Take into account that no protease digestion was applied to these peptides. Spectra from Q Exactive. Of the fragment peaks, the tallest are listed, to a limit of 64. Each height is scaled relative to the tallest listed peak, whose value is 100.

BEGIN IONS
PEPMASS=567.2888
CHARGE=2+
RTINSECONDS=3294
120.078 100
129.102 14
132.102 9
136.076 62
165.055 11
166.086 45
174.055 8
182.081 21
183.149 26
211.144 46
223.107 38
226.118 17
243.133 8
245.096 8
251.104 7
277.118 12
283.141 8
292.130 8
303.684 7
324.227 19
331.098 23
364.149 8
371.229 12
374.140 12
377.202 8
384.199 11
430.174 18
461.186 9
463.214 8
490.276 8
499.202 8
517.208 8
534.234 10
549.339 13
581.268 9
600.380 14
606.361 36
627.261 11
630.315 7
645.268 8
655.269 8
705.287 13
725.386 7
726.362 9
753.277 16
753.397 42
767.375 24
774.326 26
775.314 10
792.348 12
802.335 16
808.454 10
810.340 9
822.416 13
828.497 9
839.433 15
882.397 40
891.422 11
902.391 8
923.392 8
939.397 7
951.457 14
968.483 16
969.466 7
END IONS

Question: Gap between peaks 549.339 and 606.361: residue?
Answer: A residue mass of 57.021, that of glycine (G), matches the observed gap of 57.022.

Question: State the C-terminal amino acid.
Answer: Phenylalanine (F)

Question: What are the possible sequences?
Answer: LPIPQGM[Oxidation]SQF 98%

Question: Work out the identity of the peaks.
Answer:
mz,ion
120.078,immonium F
211.144,b2+
166.086,y1+
753.397,b7+
606.361,b6+
183.149,a2+
324.227,b3+
430.174,int(PQGM[Oxidation])
968.483,b9+
951.457,b9-NH3+
549.339,b5+
822.416,b8-H2O+
277.118,y2-NH3+
810.340,y7+
283.141,int(PQG)
517.208,int(PQGM[Oxidation]S)
364.149,y3-NH3+
645.268,int(PQGM[Oxidation]SQ)

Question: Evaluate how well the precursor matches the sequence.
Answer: By calculation the m/z is 567.2866, which means an error of +3.8 ppm.

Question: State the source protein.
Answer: Circadian locomoter output cycles protein kaput (CLOCK, O15516), residues 505 to 514.